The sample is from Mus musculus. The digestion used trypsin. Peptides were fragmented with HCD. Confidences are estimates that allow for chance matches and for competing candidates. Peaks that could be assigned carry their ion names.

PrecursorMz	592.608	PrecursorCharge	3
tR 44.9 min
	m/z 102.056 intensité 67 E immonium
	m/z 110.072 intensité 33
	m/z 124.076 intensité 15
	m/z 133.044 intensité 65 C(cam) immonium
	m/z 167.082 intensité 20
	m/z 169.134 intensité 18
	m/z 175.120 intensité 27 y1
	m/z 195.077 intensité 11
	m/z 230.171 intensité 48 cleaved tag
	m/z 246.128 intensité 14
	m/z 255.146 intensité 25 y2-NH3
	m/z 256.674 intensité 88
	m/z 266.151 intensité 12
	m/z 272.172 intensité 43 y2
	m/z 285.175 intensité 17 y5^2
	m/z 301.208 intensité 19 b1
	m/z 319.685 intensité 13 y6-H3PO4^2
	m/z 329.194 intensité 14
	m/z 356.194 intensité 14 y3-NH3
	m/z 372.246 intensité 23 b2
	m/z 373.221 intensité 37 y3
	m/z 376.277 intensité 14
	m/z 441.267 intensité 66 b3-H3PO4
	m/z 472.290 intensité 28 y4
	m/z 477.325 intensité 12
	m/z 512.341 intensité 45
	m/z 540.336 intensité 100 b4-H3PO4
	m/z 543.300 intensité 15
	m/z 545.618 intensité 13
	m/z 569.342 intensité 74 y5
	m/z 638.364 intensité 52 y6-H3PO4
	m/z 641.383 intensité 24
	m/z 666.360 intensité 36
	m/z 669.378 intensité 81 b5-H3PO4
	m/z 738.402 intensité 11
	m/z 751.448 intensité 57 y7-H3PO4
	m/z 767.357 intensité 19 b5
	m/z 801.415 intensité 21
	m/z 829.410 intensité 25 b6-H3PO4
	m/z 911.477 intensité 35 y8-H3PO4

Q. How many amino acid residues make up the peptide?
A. Length: 13 residues.

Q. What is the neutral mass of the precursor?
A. 1774.802 Da, found by subtracting 1.00728 from the m/z and multiplying the difference by 3.

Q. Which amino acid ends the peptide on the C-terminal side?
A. Arginine (R)

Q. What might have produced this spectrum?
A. (tmt)-AAS(ph)VEC(cam)IS(ph)PVTPR
Confidence in the match: high, 99%

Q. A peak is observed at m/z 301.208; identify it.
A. The ion observed at m/z 301.208 is b1. It represents the first residue (A), charge 1+.

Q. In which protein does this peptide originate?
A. SHC-transforming protein 3 (Shc3, Q61120), residues 352 to 364.

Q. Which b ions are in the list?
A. b1, b2 and b5.